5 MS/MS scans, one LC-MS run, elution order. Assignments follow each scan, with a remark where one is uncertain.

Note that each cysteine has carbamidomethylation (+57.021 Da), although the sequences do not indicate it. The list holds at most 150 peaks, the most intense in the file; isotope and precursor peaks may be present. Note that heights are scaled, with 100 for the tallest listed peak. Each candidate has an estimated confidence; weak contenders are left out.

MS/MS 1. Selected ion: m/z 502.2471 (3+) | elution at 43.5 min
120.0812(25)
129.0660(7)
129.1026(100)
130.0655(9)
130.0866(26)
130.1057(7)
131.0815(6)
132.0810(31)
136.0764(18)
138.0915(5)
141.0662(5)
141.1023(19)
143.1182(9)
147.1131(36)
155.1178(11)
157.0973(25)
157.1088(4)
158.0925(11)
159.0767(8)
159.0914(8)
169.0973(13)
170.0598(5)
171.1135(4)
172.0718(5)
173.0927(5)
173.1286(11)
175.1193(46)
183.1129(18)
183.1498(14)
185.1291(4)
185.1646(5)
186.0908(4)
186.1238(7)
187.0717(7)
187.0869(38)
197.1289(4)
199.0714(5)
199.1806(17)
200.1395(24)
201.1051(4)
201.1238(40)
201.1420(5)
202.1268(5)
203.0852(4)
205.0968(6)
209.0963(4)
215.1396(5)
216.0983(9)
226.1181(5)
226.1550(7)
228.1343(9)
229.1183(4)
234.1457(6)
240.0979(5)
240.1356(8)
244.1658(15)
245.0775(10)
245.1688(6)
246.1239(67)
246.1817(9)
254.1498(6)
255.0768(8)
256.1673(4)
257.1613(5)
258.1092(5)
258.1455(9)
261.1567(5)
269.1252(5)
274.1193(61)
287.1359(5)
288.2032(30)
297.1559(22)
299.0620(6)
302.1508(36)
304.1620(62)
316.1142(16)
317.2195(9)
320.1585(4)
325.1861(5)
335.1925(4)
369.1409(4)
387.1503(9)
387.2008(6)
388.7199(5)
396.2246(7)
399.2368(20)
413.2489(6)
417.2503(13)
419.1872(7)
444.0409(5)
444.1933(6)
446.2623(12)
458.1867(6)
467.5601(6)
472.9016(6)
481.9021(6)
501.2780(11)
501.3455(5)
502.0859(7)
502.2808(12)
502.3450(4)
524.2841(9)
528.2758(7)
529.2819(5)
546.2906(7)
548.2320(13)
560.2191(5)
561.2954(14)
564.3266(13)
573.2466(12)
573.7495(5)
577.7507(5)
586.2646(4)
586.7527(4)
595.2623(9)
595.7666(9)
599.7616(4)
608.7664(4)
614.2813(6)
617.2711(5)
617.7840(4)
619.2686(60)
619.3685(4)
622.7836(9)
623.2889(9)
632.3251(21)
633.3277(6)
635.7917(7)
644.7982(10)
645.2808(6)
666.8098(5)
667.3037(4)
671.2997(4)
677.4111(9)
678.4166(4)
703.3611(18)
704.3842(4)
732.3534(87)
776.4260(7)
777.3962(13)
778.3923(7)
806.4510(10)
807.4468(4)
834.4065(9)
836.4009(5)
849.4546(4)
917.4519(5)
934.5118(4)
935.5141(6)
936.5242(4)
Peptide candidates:
  VGAPAQM(ox)MAADEAVK	75%
  VGAPAQMM(ox)AADEAVK	10%
Same sequence; the site is what is uncertain.
Peaks accounted for under the best match: 147.1131 = y1 +K; 246.1817 = y2 +V; 317.2195 = y3 +A; 446.2623 = y4 +E; 632.3251 = y6 +AD; 703.3611 = y7 +A; 834.4065 = y8 +M; 157.0973 = b2 +VG; 228.1343 = b3 +A; 325.1861 = b4 +P; 396.2246 = b5 +A; 524.2841 = b6 +Q; 130.0866 = y1-NH3; 129.1026 = a2; 200.1395 = a3; 226.1181 = GAP internal; 240.1356 = APA internal; 258.1092 = AAD internal; 297.1559 = PAQ internal; 316.1142 = ADE internal; 387.1503 = AADE internal; 444.1933 = PAQM(ox) internal; 130.1057 = a2 13C; 201.1420 = a3 13C; 633.3277 = y6 13C

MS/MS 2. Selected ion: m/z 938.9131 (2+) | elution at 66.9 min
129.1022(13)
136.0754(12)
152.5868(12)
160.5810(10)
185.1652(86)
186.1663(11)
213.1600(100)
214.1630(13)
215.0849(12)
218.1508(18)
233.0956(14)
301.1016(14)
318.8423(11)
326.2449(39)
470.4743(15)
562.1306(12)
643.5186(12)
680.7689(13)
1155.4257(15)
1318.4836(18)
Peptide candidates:
  VILMTYCQM(ox)DEEEAK picked at isotope +1	90%
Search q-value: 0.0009
Residues the ladder does not order: V1-I2, M4-T5, C7-E13, A14-K15
Peaks accounted for: 218.1508 = y2 +AK; 1155.4257 = y9; 1318.4836 = y10 +Y; 213.1600 = b2 +VI; 326.2449 = b3 +L; 129.1022 = y1-H2O; 185.1652 = a2; 215.0849 = MT-H2O internal; 233.0956 = MT internal; 136.0754 = immonium Y; 186.1663 = a2 13C; 214.1630 = b2 13C

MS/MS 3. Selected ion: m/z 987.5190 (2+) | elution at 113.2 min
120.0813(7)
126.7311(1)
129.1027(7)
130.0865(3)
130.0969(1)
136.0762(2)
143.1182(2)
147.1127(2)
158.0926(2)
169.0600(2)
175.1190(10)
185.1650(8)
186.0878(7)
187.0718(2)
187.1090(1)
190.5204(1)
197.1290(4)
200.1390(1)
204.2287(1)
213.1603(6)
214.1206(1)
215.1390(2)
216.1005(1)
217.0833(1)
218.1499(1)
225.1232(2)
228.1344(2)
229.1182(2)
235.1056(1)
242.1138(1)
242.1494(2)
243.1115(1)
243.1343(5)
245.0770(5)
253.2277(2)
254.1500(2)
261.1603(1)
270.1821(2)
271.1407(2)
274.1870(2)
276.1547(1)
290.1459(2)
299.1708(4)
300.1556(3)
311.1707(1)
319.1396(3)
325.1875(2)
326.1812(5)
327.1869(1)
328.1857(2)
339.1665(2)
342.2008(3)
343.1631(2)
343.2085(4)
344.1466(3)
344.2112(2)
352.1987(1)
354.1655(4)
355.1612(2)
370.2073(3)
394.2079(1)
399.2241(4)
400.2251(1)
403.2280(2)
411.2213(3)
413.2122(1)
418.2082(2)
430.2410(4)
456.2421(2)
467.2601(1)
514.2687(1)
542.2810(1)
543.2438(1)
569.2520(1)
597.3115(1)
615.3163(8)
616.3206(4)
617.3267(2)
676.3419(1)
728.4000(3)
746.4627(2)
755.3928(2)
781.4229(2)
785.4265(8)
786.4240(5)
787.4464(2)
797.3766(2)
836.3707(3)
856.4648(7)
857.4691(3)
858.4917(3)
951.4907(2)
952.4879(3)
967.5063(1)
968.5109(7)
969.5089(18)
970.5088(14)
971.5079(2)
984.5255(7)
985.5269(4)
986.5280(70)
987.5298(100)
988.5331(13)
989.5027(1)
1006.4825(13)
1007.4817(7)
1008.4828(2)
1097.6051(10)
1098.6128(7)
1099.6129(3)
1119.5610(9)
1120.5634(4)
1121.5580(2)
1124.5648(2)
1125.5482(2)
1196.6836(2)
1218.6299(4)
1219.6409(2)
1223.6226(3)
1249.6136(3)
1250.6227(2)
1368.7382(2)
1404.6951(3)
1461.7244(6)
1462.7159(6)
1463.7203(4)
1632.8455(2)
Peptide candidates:
  VIEGLGGEVIGICCIIDR picked at isotope +1	99%
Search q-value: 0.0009
Residues the ladder does not order: V1-I2, G7-E8, G11-I12, C14-I15
Peaks accounted for: 175.1190 = y1 +R; 290.1459 = y2 +D; 403.2280 = y3 +I; 676.3419 = y5 +CI; 836.3707 = y6 +C; 1006.4825 = y8 +GI; 1119.5610 = y9 +I; 1218.6299 = y10 +V; 1404.6951 = y12 +GE; 1461.7244 = y13 +G; 213.1603 = b2 +VI; 342.2008 = b3 +E; 399.2241 = b4 +G; 755.3928 = b8; 158.0926 = y1-NH3; 185.1650 = a2; 228.1344 = GLG internal; 270.1821 = VIG internal; 300.1556 = IEG internal; 343.1631 = GGEV internal; 400.2251 = b4 13C; 1007.4817 = y8 13C; 1008.4828 = y8 13C2; 1120.5634 = y9 13C; 1121.5580 = y9 13C2; 1219.6409 = y10 13C; 1462.7159 = y13 13C; 1463.7203 = y13 13C2

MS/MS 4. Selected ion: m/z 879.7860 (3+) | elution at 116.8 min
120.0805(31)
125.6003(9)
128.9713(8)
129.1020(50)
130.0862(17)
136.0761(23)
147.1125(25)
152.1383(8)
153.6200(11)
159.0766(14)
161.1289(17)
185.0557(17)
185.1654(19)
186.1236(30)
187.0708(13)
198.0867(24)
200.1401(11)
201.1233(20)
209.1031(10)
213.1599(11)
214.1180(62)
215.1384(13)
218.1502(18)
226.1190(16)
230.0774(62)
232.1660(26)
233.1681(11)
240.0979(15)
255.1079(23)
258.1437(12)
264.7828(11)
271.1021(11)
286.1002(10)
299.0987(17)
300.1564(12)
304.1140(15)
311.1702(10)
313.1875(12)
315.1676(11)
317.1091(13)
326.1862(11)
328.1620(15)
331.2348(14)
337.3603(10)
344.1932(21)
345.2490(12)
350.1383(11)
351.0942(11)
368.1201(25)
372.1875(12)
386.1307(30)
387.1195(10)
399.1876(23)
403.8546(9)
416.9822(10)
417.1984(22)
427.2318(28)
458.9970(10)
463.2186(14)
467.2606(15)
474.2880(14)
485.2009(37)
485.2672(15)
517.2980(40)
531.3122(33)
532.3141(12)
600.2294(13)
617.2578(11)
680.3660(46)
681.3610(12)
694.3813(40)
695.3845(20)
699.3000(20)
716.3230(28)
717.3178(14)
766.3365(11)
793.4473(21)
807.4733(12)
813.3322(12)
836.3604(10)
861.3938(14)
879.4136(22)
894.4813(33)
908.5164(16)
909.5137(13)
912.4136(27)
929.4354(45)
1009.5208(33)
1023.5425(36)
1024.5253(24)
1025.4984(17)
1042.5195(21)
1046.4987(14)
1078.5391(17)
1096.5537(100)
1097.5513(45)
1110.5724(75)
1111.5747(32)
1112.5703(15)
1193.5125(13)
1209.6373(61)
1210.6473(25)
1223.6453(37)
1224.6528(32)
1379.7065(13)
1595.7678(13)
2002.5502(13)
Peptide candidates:
  DNSSVNINVIGGTGVISDTLYGEIAK picked at isotope +1	95%
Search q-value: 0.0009
Residues the ladder does not order: D1-N2, S4-N6, I7-V15, D18-T19, G22-E23
Peaks accounted for: 147.1125 = y1 +K; 218.1502 = y2 +A; 331.2348 = y3 +I; 517.2980 = y5 +GE; 680.3660 = y6 +Y; 793.4473 = y7 +L; 1009.5208 = y9 +DT; 1096.5537 = y10 +S; 1209.6373 = y11 +I; 230.0774 = b2 +DN; 317.1091 = b3 +S; 617.2578 = b6 +SVN; 129.1020 = y1-H2O; 130.0862 = y1-NH3; 200.1401 = y2-H2O; 201.1233 = y2-NH3; 1078.5391 = y10-H2O; 299.0987 = b3-H2O; 386.1307 = b4-H2O; 387.1195 = b4-NH3; 485.2009 = b5-H2O; 600.2294 = b6-NH3; 258.1437 = TGV internal; 300.1564 = GEI internal; 304.1140 = SDT internal; 315.1676 = GTGV internal; 417.1984 = ISDT internal; 463.2186 = LYGE internal; 136.0761 = immonium Y; 1097.5513 = y10 13C; 1210.6473 = y11 13C

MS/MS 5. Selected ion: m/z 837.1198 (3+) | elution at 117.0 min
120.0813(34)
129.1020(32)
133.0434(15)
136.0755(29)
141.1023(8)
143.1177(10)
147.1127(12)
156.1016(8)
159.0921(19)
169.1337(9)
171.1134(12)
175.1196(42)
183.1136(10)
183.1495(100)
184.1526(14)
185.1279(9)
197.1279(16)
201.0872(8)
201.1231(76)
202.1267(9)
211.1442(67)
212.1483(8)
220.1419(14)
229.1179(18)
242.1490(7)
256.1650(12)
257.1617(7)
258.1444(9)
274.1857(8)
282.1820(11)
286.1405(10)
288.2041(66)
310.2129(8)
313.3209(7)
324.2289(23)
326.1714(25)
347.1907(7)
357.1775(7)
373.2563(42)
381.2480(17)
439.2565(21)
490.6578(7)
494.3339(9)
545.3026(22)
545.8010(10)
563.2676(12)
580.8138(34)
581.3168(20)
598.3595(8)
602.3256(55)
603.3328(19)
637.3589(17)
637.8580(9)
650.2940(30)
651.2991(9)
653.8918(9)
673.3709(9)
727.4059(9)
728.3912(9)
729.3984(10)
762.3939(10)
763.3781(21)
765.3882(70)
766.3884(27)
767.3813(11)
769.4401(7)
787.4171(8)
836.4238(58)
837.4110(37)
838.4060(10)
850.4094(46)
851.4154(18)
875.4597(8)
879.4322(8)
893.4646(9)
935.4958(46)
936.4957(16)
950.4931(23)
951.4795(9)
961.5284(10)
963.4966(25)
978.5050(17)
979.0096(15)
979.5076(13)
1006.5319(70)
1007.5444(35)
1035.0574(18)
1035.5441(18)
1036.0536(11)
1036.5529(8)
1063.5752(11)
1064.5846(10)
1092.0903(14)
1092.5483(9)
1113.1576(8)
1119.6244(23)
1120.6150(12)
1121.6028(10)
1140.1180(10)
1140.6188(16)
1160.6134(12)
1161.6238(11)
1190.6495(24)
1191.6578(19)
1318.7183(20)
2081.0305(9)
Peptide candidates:
  DIPILGICLGHQAIAVAYGGDVVR picked at isotope +2	99%
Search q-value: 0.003
Residues the ladder does not order: D1-I2, G6-I7, C8-G10, V16-A17, G20-D21
Peaks accounted for: 175.1196 = y1 +R; 274.1857 = y2 +V; 373.2563 = y3 +V; 545.3026 = y5 +GD; 602.3256 = y6 +G; 765.3882 = y7 +Y; 935.4958 = y9 +VA; 1006.5319 = y10 +A; 1119.6244 = y11 +I; 1190.6495 = y12 +A; 1318.7183 = y13 +Q; 728.3912 = y14++ +H; 893.4646 = y17++ +CLG; 978.5050 = y19++ +GI; 1035.0574 = y20++ +L; 1140.1180 = y22++ +PI; 229.1179 = b2 +DI; 326.1714 = b3 +P; 439.2565 = b4 +I; 257.1617 = y2-NH3; 201.1231 = a2; 242.1490 = AVA internal; 256.1650 = AIA internal; 324.2289 = IPI internal; 381.2480 = PILG internal; 494.3339 = PILGI internal; 133.0434 = immonium C(cam); 136.0755 = immonium Y; 202.1267 = a2 13C; 603.3328 = y6 13C; 766.3884 = y7 13C; 936.4957 = y9 13C; 979.0096 = y19++ 13C; 979.5076 = y19++ 13C2; 1140.6188 = y22++ 13C; 1191.6578 = y12 13C

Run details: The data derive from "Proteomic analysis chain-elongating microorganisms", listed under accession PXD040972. Cell pellets lysed by bead beating in TEAB/NaDOC/B-PER, TCA precipitation, reduction, alkylation, trypsin digestion, HLB SPE; nanoLC C18 (EASY-nLC 1200) with Q Exactive Plus Orbitrap, DDA top 10, label-free quantification. Recorded for this sample: organism: Clostridium kluyveri-dominated enrichment culture; material: cell pellet; medium: mineral medium. The protein sample was treated with trypsin for digestion. Spectra were acquired by HCD fragmentation.